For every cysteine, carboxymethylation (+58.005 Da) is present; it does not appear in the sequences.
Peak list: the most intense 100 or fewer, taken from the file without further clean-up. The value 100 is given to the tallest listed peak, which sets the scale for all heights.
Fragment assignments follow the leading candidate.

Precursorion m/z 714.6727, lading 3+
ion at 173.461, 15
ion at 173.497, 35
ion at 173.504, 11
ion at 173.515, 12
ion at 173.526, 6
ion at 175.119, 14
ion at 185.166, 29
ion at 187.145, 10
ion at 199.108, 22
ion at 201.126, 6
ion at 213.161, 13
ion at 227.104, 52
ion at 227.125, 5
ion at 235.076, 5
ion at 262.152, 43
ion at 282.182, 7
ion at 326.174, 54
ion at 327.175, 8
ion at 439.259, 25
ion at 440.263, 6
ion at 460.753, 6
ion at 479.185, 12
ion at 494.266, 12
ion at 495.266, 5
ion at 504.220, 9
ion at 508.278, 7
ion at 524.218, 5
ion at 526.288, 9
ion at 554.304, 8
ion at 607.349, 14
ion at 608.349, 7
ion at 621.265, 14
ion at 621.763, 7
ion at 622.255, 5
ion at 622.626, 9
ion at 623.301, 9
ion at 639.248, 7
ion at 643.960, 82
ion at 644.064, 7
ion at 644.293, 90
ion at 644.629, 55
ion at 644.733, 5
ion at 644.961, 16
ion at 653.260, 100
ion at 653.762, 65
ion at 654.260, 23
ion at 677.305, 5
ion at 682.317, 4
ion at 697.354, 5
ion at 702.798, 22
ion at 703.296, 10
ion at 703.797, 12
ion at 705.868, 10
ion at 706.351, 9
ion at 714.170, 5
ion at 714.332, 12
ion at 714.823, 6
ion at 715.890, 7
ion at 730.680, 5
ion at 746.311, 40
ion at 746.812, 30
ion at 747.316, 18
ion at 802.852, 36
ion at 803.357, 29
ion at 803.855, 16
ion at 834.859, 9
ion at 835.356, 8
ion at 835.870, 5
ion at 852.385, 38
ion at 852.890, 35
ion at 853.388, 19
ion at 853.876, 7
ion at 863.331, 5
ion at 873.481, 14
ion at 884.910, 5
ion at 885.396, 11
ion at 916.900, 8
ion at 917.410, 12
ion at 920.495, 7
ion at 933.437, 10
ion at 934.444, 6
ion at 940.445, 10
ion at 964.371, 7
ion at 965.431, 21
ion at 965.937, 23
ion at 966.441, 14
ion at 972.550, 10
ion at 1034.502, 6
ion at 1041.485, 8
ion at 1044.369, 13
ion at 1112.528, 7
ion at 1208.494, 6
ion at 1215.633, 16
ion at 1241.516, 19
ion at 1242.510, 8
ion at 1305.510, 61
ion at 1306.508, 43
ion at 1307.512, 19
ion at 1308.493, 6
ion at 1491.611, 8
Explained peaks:
175.119  y1 +R
262.152  y2 +S
524.218  y4 +M(ox)D
639.248  y5 +D
863.331  y7 +SH
964.371  y8 +T
1305.510  y11 +PDE
653.260  y11^2
702.798  y12^2 +V
1491.611  y13 +S
746.311  y13^2
802.852  y14^2 +L
852.385  y15^2 +V
916.900  y16^2 +E
965.431  y17^2 +P
643.960  y17^3
213.161  b2 +VL
439.259  b4 +PE
1241.516  y11-CH4SO
884.910  y16-CH4SO^2
933.437  y17-CH4SO^2
185.166  a2
199.108  int PE-CO
201.126  int LS
227.104  int PE
326.174  int PEV
526.288  int PEVLS
327.175  int PEV M+1
440.263  b4 M+1
644.293  y17^3 M+1
644.629  y17^3 M+2
644.961  y17^3 M+3
653.762  y11^2 M+1
654.260  y11^2 M+2
703.296  y12^2 M+1
703.797  y12^2 M+2
746.812  y13^2 M+1
747.316  y13^2 M+2
803.357  y14^2 M+1
803.855  y14^2 M+2
852.890  y15^2 M+1
853.388  y15^2 M+2
965.937  y17^2 M+1
966.441  y17^2 M+2
1242.510  y11-CH4SO M+1
1306.508  y11 M+1
1307.512  y11 M+2
Candidates, best first: {"VLPEVLSVPDETSHDM(ox)DSR": "99%"}
Molecular formula: C89H144N24O35S
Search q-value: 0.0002

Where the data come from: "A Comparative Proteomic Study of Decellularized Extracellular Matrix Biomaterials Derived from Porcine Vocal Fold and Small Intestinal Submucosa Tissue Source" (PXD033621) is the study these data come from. The sample is from Sus scrofa. Sample details: material: small intestinal submucosa; treatment: decellularized (commercial). Proteins were cut into peptides with trypsin. The peptides were measured on Orbitrap Fusion.